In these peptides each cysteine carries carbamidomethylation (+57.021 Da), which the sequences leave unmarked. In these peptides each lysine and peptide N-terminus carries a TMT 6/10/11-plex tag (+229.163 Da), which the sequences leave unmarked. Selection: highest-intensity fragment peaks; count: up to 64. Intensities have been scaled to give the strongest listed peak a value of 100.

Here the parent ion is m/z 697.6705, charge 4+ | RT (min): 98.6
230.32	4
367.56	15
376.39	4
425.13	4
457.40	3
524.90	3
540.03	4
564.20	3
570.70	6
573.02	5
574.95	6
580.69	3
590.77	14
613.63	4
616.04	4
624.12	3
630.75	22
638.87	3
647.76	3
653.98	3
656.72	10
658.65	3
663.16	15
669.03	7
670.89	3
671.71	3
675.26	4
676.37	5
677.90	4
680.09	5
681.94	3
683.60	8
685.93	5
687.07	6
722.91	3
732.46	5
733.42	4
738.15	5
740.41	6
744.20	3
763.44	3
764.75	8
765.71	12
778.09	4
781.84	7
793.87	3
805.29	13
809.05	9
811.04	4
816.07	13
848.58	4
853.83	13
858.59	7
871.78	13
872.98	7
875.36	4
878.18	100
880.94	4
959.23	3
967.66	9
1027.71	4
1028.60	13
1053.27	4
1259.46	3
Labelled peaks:
630.75 y7^2+
367.56 y2^2+
663.16 y11-18^3+ or y11-17^3+
805.29 b10-17^2+ or b15^3+
816.07 y15^3+
809.05 y8^2+
764.75 b9^2+
683.60 b4
858.59 y9^2+
376.39 y1
848.58 y3
1053.27 y12^2+
457.40 b2
Top candidate: LNLLTCQVKPNAEDKK, 99%
Chemical formula: C112[13C]16H219N27[15N]4O34S; Theoretical neutral mass: 2786.6500 Da; Error: +1.1 ppm; Matched intensity: 26%; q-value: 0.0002; Species: Homo sapiens

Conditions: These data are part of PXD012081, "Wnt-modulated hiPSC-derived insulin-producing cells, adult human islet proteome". Origin (species): Homo sapiens. Experimental condition: run type: fraction series; material: hiPSC-derived pancreatic endocrine cells and adult pancreatic islets (mixed in TMT pool); extract: basic pH reversed-phase peptide fraction. The protease here was trypsin. The instrument in this experiment was Orbitrap Fusion; ions were fragmented by CID. Fragment masses are of low resolution, good to about 0.5 m/z.